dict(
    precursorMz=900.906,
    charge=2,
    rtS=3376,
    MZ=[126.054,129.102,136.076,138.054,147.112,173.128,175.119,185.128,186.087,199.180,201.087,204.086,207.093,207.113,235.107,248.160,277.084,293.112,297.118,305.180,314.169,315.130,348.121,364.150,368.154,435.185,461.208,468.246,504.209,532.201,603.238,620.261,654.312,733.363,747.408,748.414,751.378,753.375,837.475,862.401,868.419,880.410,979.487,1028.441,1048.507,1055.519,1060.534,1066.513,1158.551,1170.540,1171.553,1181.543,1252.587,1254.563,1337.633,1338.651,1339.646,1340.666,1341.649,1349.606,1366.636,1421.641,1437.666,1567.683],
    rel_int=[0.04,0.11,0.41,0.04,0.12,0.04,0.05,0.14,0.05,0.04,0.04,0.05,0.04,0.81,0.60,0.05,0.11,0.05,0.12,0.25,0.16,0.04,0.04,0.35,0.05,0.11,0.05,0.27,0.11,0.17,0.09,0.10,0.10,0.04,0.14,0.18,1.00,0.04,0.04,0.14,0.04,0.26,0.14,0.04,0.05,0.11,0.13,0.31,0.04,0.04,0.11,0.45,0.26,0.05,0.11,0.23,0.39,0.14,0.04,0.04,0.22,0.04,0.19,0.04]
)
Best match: AYEANADSVEPWYGTK - 99%
Elemental formula: C81H113N19O28
Matched intensity: 71%
Bond coverage: 14 of 15
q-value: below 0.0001
Observed mass: 1799.797 Da
Annotation: 129.102 (y1-H2O) | 136.076 (imm(Y)) | 147.112 (y1) | 186.087 (int(AN)) | 201.087 (int(EA)) | 207.113 (a2) | 235.107 (b2) | 248.160 (y2) | 293.112 (int(YE)) | 297.118 (int(EAN-H2O)) | 305.180 (y3) | 315.130 (int(EAN)) | 364.150 (b3) | 435.185 (b4) | 468.246 (y4) | 532.201 (b5-NH3) | 603.238 (b6-NH3) | 620.261 (b6) | 654.312 (y5) | 733.363 (y6-H2O) | 751.378 (y6) | 862.401 (y7-H2O) | 880.410 (y7) | 979.487 (y8) | 1048.507 (y9-H2O) | 1066.513 (y9) | 1181.543 (y10) | 1252.587 (y11) | 1349.606 (y12-NH3) | 1366.636 (y12) | 1437.666 (y13)

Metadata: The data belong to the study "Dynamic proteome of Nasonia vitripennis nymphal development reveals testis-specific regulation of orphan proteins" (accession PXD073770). This one is from Nasonia vitripennis. Digested with trypsin. The instrument used was Q Exactive HF.